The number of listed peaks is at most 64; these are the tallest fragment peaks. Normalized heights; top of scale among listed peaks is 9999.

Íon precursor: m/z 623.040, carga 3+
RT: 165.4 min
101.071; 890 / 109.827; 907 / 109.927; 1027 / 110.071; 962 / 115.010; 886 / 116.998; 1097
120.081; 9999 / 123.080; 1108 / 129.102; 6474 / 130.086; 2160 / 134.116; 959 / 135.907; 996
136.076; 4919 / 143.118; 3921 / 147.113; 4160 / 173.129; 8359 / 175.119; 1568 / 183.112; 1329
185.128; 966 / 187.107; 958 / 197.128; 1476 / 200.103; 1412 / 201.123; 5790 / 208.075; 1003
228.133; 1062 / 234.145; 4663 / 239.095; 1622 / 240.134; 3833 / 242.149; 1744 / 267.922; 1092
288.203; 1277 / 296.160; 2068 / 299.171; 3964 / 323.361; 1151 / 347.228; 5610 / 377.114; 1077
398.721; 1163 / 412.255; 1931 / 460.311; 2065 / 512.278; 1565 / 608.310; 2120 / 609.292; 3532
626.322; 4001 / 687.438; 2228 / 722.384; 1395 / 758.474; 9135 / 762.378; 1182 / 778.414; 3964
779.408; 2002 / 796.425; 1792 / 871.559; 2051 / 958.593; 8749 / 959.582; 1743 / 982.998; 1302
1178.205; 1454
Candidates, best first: {"QLAAQNLGISLANLLLSK": "99%"}
PTMs: none | Calculated mass: 1866.0938 Da | Share of listed intensity explained: 67% | Backbone bonds with an ion: 12 of 17 | Measured neutral mass: 1866.098 Da | Residues whose order the peaks leave open: Q1-L2, A3-Q5, L7-G8, N13-L14
Matched peaks: y7 758.47 | y9 958.59 | internal IS-28 173.13 | y1-18 129.10 | internal IS 201.12 | y3 347.23 | y2 234.15 | y1 147.11 | b6 626.32 | internal LAN 299.17 | b8-18 778.41 | b6-17 609.29 | y6 687.44 | y1-17 130.09 | b6-18 608.31 | b3-17 296.16 | y4 460.31 | y8 871.56 | b8-17 779.41 | internal LANL 412.26 | b8 796.43 | b2 242.15 | b5 512.28 | internal AQ 200.10 | b7-17 722.38 | internal IS-18 183.11 | internal NL 228.13 | internal LA 185.13 | a1 101.07

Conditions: The sample was prepared from Homo sapiens. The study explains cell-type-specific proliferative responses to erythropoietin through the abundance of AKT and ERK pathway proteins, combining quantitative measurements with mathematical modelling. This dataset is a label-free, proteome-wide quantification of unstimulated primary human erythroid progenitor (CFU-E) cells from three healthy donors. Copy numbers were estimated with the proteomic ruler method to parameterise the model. Conditions of this sample: strain: primary erythroid progenitor (CFU-E) cells; material: whole cell lysate; clinical group: healthy donor; treatment: unstimulated, growth factor deprived; method: label-free LC-MS/MS, Q Exactive. Method used for fragmentation: HCD.